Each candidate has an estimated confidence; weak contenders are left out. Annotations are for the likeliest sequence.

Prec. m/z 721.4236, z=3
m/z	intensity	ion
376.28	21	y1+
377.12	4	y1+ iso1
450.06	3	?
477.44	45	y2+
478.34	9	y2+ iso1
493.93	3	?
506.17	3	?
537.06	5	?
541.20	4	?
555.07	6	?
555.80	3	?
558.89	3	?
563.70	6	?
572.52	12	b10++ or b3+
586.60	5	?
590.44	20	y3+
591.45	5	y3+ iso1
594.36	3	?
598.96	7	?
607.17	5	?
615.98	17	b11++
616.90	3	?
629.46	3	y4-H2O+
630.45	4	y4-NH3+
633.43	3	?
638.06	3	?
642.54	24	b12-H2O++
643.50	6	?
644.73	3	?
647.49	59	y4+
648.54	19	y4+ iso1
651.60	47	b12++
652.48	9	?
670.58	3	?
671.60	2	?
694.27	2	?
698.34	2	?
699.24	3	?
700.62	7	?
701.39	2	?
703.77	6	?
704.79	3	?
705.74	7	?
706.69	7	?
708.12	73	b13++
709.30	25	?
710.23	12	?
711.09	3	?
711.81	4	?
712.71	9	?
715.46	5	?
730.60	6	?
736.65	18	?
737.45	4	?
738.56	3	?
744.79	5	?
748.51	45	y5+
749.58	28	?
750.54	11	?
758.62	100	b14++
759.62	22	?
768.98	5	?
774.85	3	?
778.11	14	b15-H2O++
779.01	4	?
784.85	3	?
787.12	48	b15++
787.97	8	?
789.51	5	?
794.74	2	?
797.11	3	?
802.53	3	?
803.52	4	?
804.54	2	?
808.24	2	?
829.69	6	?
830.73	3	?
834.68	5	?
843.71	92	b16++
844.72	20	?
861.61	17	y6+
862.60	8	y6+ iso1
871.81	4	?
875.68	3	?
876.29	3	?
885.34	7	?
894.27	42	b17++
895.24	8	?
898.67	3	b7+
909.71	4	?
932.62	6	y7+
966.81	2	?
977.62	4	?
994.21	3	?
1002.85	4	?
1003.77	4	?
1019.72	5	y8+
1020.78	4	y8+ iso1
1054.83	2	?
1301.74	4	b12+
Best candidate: (+229.16)-RDAAAALSSASALTGLTK(+229.16)
P(correct): 0.99
Modified residues: a TMT 6/10/11-plex tag on the N-terminus and a TMT 6/10/11-plex tag on K18
Monoisotopic mass: 2161.2472 Da
Mass error: +0.8 ppm
Share of listed intensity explained: 65%
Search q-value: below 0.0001
Protein: Integrator complex subunit 1 (INTS1, Q8N201)

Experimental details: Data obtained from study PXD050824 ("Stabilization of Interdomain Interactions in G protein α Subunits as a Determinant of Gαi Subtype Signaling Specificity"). Species sampled: Homo sapiens. The sample was digested using trypsin. Recorded with CID fragmentation (instrument: Orbitrap Fusion). Expect fragment mass errors of up to 0.5 m/z.